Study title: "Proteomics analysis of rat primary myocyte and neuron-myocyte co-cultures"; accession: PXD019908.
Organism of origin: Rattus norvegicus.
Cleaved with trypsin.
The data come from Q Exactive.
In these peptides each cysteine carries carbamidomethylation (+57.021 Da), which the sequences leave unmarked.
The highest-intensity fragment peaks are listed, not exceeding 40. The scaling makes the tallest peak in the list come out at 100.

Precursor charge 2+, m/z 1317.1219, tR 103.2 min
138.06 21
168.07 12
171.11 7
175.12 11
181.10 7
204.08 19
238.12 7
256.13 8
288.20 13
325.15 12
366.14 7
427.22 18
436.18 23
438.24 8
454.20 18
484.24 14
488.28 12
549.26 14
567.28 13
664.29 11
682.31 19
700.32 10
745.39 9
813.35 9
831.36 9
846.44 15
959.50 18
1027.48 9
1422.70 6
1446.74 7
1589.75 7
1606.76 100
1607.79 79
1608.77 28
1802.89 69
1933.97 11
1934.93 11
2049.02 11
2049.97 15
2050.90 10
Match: ESGPTLDMPVPSSFNDITQEAELR - fairly high, 90%
Mods: none
Formula: C112H177N29O42S
Precursor error: -1.3 ppm
Explained intensity: 59%
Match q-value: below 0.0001
From protein: Beta-glucuronidase (Gusb, P06760)
Protein's organism: Rattus norvegicus
Observed mass: 2632.229 Da
Order not shown by the fragments: E1-D7, P9-V10, P11-S12, S13-D16, Q19-E20, A21-E22
Fragment assignments: {"175.12": "y1", "288.20": "y2", "488.28": "y4", "745.39": "y6", "846.44": "y7", "959.50": "y8", "1422.70": "y12", "1606.76": "y14", "1802.89": "y16", "1933.97": "y17", "700.32": "b7", "831.36": "b8", "1027.48": "b10", "1589.75": "y14-NH3", "454.20": "b5-H2O", "567.28": "b6-H2O", "682.31": "b7-H2O", "813.35": "b8-H2O", "238.12": "int(GPT-H2O)", "256.13": "int(GPT)", "427.22": "int(PTLD)", "436.18": "int(SSFN)"}